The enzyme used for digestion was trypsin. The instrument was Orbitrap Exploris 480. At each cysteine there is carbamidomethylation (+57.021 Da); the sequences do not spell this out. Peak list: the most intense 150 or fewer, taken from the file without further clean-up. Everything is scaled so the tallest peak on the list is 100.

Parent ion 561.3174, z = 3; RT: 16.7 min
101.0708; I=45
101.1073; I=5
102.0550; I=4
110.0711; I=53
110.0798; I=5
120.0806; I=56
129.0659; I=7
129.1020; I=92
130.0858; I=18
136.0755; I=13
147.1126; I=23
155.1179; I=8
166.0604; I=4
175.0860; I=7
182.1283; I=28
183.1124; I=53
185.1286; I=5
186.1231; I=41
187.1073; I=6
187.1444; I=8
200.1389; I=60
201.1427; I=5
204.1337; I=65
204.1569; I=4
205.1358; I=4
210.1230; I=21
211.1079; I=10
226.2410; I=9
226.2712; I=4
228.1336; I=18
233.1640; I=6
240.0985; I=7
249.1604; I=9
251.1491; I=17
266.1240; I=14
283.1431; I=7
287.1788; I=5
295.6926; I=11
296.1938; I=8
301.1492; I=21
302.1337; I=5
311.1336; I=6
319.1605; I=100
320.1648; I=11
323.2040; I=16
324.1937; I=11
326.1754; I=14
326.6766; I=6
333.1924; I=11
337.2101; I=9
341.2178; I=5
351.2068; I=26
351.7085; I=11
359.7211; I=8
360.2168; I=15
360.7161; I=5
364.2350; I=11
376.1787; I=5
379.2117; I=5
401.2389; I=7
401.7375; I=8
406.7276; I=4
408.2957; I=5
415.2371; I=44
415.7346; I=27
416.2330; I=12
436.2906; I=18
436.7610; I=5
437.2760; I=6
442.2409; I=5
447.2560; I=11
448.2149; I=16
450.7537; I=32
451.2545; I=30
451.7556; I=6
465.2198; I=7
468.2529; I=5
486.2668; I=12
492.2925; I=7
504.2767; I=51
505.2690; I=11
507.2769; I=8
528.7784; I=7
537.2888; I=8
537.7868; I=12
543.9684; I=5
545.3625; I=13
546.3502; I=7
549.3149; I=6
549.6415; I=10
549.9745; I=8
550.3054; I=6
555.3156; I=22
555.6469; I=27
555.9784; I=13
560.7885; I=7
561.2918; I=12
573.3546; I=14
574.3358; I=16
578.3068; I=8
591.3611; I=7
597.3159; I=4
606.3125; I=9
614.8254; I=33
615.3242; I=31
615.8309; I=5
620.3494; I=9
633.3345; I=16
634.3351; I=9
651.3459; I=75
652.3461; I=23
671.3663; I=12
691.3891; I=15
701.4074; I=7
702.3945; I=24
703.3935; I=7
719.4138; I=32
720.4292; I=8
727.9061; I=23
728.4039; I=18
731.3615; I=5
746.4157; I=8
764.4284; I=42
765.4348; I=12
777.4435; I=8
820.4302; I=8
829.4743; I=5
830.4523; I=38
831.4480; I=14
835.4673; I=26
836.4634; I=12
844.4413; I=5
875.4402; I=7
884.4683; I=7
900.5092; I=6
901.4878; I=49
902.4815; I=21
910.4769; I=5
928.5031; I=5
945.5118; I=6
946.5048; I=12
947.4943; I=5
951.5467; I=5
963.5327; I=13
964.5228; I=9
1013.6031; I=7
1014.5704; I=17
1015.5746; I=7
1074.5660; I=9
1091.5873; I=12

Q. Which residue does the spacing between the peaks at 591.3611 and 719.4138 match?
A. The difference is 128.0527, which corresponds to glutamine (Q), residue mass 128.0586.

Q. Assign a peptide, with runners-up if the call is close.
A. QVLLHQQALFGKN(deam)GK, probability 99%

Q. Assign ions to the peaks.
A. y1+ 147.1126, y2+ 204.1337, y3+ 319.1605, y4+ 447.2560, y5+ 504.2767, y6+ 651.3459, y6++ 326.1754, y7+ 764.4284, y8+ 835.4673, y9+ 963.5327, y10+ 1091.5873, y11++ 614.8254, y12++ 671.3663, y13++ 727.9061, y14++ 777.4435, b2+ 228.1336, b3+ 341.2178, b5+ 591.3611, b6+ 719.4138, b6++ 360.2168, y1-H2O+ 129.1020, y1-NH3+ 130.0858, y2-H2O+ 186.1231, y2-NH3+ 187.1073, y3-H2O+ 301.1492, y3-NH3+ 302.1337, y9-NH3+ 946.5048, y10-NH3+ 1074.5660, y10-NH3++ 537.7868, y11-NH3++ 606.3125, b2-H2O+ 210.1230, b2-NH3+ 211.1079, b3-H2O+ 323.2040, b3-NH3+ 324.1937, b4-H2O+ 436.2906, b4-NH3+ 437.2760, b5-H2O+ 573.3546, b5-NH3+ 574.3358, b5-H2O++ 287.1788, b6-H2O+ 701.4074, b6-NH3+ 702.3945, b6-H2O++ 351.2068, b7-H2O+ 829.4743, b7-NH3+ 830.4523, b7-H2O++ 415.2371, b8-H2O+ 900.5092, b8-NH3+ 901.4878, b8-H2O++ 450.7537, b9-NH3+ 1014.5704, a1+ 101.0708, a2+ 200.1389, precursor-H2O+++ 555.3156, precursor-NH3+++ 555.6469, int AL 185.1286, int LH 251.1491, int HQ 266.1240, int FGK 333.1924, int LLH 364.2350, int FGKN(deam) 448.2149, int HQQA 465.2198, int LLHQ 492.2925, Imm-K 101.1073, Imm-H 110.0711, Imm-F 120.0806, a2+ 13C 201.1427, y2+ 13C 205.1358, y3+ 13C 320.1648, y6++ 13C 326.6766, b6-H2O++ 13C 351.7085, b6++ 13C 360.7161, b7-H2O++ 13C 415.7346, b7-H2O++ 13C2 416.2330, b8-H2O++ 13C 451.2545, b8-H2O++ 13C2 451.7556, precursor-NH3+++ 13C 555.9784, y11++ 13C 615.3242, y11++ 13C2 615.8309, y6+ 13C 652.3461, b6-NH3+ 13C 703.3935, y13++ 13C 728.4039, y7+ 13C 765.4348, y8+ 13C 836.4634, b9-NH3+ 13C 1015.5746

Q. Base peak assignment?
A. The signal at m/z 319.1605 is annotated y3+: the last 3 residues (NGK), charge 1+.